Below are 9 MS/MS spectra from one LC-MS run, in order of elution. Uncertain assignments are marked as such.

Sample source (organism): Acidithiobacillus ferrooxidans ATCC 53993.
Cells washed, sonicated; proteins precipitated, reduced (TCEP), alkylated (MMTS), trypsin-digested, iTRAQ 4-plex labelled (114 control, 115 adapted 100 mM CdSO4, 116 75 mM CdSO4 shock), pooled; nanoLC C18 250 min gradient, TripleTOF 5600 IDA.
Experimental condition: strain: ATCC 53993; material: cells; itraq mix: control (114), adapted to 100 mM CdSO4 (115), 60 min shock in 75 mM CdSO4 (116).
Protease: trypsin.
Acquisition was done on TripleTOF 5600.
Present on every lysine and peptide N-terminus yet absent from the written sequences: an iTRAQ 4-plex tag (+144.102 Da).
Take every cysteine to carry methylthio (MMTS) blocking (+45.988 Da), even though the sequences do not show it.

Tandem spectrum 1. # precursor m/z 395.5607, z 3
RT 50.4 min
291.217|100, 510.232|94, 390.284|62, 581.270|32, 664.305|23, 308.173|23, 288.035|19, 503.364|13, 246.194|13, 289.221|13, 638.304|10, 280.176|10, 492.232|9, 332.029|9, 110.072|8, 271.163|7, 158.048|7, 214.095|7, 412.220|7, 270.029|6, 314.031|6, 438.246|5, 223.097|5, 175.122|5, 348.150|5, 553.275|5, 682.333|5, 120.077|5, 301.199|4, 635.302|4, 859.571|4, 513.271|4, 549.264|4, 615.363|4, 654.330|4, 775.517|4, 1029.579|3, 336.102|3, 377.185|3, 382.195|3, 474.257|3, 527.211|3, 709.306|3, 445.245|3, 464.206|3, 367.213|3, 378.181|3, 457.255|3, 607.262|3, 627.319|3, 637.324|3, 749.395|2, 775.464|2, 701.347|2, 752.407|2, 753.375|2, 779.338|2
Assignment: YSDATLVK [90%]
Chemical formula: C48[13C]6H89N11[15N]2O16
Calculated mass: 1183.6692 Da
Precursor mass error: -7.5 ppm
Backbone bonds with an ion: 6 of 7
Protein: DNA topoisomerase 1 (topA, A0A179B7D9)
Position in protein: 473-480
Taxon: Acidithiobacillus ferrooxidans
Peak identities:
280.176 → a1+
291.217 → y1+
308.173 → b1+
367.213 → a2+
390.284 → y2+
503.364 → y3+
510.232 → b3+
553.275 → a4+
581.270 → b4+
664.305 → b5-H2O+

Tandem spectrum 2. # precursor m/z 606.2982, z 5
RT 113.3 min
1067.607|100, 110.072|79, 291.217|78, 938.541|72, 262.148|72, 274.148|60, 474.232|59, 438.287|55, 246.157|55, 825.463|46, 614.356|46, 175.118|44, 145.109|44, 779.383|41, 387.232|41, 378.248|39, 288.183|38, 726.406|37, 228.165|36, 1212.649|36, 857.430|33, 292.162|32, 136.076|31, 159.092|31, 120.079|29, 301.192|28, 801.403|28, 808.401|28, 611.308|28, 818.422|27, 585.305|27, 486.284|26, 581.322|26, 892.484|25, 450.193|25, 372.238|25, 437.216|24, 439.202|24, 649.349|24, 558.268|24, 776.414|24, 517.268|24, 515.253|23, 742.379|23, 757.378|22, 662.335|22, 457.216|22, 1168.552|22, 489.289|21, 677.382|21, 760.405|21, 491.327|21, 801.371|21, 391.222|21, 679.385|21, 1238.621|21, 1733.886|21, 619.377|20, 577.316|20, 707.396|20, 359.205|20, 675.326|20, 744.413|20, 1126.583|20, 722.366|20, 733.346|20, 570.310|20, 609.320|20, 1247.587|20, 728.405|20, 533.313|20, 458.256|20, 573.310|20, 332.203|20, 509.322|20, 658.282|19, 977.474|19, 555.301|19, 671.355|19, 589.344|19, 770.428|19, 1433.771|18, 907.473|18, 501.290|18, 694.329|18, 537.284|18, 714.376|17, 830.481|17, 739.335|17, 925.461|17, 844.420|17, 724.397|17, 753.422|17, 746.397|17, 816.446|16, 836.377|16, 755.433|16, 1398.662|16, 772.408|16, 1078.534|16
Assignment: none found

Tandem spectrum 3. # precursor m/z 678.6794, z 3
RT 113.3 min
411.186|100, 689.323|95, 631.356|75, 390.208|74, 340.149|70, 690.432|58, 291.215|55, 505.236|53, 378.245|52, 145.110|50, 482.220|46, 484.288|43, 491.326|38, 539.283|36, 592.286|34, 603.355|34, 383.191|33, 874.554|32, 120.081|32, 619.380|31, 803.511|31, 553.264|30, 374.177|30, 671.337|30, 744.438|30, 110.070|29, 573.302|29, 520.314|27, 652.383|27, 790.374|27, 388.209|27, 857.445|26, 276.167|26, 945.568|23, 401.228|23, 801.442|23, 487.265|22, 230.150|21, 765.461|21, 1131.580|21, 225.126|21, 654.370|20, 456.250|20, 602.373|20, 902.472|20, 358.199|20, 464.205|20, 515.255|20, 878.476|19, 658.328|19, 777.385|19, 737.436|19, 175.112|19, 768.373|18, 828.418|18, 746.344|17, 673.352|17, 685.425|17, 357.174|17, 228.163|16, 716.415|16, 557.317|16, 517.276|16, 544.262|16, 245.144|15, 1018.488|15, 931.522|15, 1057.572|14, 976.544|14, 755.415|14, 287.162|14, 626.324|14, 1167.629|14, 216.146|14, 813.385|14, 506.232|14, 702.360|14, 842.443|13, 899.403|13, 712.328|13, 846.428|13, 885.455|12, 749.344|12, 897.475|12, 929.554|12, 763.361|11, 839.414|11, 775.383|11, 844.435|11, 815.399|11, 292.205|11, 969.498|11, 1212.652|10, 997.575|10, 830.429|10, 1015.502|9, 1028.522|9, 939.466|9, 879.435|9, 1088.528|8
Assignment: LPEFIGGSADLTPSNNTR at M+1 [20%] / ACGGIPQTHSSNSLISK [10%]
More than one peptide fits the precursor and some of the fragments.
Peak identities for the first candidate:
120.081 → F immonium
145.110 → intact tag
276.167 → y2+
390.208 → y3+
484.288 → b3+
631.356 → b4+
744.438 → b5+
775.383 → y15++
879.435 → y17-H2O++
902.472 → y8+
1088.528 → y10+
1131.580 → b10+

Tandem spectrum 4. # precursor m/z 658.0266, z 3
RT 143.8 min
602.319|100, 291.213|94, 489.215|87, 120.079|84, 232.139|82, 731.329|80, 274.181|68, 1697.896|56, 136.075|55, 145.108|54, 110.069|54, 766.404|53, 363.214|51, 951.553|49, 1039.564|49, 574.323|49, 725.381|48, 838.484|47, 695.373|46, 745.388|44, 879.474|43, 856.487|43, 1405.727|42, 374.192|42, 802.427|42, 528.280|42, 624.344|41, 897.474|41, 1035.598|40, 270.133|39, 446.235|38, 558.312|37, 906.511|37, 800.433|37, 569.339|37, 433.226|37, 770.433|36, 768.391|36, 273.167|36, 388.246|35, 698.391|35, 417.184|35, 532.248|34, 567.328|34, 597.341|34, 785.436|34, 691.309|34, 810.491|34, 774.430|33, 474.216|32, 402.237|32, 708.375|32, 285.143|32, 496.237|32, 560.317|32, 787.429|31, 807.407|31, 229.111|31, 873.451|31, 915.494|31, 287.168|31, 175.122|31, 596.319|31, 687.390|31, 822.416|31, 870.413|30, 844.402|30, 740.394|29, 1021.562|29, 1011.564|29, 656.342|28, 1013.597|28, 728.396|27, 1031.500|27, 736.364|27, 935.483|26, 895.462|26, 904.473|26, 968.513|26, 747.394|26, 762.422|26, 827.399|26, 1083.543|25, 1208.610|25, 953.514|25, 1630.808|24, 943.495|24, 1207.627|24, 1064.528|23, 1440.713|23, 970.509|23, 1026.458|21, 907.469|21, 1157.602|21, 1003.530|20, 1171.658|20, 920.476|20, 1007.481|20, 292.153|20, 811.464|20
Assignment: no reliable match

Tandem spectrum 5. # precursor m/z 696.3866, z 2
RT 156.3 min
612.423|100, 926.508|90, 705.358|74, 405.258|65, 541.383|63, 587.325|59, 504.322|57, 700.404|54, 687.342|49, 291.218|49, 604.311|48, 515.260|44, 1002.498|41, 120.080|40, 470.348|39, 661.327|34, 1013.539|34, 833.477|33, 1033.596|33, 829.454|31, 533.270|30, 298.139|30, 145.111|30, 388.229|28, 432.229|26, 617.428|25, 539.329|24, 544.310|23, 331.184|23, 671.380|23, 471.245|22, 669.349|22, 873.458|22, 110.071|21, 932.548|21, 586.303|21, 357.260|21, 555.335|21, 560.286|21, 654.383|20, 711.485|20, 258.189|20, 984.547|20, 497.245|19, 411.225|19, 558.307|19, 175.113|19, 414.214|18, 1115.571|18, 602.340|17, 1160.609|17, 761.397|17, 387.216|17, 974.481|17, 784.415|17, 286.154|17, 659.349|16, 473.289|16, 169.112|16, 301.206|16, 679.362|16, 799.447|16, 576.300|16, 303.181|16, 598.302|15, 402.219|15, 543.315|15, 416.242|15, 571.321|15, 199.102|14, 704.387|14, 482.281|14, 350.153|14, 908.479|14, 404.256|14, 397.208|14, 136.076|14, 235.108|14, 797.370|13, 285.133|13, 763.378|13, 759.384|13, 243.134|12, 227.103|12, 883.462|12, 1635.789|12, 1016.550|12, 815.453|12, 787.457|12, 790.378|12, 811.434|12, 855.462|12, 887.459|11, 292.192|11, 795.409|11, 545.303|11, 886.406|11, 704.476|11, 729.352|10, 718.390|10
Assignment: unassigned

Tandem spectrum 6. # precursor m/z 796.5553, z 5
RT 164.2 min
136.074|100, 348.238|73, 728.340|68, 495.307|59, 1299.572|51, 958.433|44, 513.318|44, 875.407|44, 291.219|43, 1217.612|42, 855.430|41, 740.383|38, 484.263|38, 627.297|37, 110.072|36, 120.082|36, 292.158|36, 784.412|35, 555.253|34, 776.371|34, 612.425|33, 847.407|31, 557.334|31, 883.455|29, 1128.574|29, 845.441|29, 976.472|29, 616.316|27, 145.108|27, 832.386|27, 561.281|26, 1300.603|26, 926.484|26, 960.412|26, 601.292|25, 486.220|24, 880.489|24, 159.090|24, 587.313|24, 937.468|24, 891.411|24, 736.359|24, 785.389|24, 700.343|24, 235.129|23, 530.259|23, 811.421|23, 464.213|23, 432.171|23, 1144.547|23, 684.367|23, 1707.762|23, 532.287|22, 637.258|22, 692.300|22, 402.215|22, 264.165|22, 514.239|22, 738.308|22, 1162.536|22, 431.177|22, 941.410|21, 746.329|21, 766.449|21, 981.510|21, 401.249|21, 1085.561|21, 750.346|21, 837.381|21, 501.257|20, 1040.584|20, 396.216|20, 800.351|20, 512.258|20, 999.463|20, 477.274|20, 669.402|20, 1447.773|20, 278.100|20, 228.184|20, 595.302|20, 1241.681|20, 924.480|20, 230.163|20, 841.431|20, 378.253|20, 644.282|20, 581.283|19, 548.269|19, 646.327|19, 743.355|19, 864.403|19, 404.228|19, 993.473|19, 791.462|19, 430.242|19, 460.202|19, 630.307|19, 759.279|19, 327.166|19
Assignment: no confident match

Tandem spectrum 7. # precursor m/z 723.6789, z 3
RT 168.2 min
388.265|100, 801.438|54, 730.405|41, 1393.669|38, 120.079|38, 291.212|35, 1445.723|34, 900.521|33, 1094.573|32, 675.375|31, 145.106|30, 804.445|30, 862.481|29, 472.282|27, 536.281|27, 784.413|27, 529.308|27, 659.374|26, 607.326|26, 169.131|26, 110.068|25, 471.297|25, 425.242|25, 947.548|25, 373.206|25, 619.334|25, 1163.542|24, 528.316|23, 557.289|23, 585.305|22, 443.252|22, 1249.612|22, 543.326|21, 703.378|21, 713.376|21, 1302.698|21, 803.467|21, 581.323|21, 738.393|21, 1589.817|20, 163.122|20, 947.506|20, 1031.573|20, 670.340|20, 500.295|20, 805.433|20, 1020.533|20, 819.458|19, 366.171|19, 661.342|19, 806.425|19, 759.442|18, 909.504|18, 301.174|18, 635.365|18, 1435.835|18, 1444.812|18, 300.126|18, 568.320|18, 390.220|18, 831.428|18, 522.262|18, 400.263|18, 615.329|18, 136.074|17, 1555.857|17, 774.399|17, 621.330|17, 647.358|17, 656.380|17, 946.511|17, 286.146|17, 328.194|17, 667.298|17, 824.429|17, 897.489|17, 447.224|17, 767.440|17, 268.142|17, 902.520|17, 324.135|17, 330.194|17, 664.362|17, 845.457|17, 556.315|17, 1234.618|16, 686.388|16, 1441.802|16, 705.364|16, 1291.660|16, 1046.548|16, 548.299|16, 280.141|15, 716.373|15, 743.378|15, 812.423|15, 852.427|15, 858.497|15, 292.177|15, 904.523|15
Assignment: none found

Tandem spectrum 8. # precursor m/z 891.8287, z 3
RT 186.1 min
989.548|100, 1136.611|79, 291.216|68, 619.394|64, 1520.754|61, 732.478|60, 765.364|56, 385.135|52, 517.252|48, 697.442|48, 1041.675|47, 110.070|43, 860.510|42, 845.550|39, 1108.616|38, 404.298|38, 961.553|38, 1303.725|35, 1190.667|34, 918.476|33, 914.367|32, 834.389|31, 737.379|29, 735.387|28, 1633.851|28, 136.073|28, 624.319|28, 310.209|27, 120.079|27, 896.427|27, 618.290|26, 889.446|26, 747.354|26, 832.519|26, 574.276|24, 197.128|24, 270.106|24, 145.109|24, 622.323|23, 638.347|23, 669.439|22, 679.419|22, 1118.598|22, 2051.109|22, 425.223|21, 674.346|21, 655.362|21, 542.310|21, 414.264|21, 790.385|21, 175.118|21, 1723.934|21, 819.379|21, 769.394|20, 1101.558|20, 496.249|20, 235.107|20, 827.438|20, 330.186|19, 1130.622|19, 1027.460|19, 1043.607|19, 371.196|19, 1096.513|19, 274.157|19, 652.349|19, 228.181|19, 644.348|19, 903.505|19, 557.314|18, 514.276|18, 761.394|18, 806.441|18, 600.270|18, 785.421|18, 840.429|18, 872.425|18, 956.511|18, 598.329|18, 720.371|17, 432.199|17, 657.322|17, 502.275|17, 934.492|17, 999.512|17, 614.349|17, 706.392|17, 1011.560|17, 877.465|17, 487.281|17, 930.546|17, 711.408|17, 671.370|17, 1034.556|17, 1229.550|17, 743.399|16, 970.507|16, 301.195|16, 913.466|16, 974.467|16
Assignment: not identified

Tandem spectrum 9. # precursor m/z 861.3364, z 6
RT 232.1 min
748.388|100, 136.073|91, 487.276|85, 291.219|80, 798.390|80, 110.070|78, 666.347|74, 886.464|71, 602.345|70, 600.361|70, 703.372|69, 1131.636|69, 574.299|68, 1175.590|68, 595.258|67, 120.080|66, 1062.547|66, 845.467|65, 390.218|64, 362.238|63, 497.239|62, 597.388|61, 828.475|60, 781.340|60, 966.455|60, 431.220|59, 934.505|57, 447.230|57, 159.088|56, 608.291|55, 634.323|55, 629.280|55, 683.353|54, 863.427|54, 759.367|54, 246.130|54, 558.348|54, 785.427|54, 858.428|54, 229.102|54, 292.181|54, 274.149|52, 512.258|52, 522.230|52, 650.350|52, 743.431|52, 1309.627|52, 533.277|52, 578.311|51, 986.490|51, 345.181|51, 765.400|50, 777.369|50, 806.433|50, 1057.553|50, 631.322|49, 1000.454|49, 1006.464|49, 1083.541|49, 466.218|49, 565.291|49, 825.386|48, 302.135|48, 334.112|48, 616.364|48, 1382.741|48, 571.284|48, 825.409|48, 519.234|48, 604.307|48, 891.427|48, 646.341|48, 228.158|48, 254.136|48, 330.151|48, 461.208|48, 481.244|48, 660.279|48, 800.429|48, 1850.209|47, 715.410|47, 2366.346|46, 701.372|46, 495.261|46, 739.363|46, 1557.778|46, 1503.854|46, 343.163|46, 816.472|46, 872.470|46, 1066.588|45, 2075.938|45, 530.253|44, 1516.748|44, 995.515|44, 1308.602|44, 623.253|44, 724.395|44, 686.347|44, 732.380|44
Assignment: none found